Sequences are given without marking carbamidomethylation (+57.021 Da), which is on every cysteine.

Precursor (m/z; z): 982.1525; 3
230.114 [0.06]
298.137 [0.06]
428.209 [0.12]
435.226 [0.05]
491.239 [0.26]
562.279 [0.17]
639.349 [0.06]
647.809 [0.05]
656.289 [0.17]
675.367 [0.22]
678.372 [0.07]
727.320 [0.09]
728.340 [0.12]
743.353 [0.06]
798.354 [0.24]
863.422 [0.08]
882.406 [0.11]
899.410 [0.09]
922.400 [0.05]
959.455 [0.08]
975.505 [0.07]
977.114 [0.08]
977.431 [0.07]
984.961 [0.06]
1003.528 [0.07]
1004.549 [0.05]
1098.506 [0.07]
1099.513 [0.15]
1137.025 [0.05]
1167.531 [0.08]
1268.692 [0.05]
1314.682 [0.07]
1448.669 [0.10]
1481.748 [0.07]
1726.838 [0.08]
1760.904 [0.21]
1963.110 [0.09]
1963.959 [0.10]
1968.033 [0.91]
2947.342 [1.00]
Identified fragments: 491.239: y4, 562.279: y5 +A, 675.367: y6 +L, 1003.528: y9 +TQV, 298.137: b3 +APE, 656.289: b7, 727.320: b8 +A, 798.354: b9 +A, 899.410: b10 +T, 1098.506: b12 +QA, 1314.682: y12-H2O, 1167.531: b13-H2O, 428.209: int PTTQ
Putative peptide: APEASEAAATQASPTTQLSETQVLATENK (prob. 90%)
PTMs: none
Molecular formula: C122H202N34O50
Calculated mass: 2943.4309 Da
Precursor error: +1.6 ppm
Bond coverage: 10 of 28
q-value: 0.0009
Source protein: Melanoma-associated antigen D1 (Maged2, Q9ER67)
Taxon: Mus musculus
Residues whose order the peaks leave open: A1-E3, A4-A7, Q11-A12, S13-E20, T21-V23, T26-K29

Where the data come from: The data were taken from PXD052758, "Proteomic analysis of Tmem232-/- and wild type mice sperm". This one is from Mus musculus. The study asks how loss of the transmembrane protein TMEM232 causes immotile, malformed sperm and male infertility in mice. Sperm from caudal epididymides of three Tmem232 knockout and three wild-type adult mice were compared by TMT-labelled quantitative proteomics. Conditions of this sample: material: sperm from caudal epididymis; time: 8 weeks old; multiplexed genotypes: Tmem232 knockout and wild type. The proteins had been digested by trypsin. Acquisition was done on timsTOF Pro. These are deconvoluted peaks, so an ion of higher charge, the precursor included, can appear at its 1+ m/z.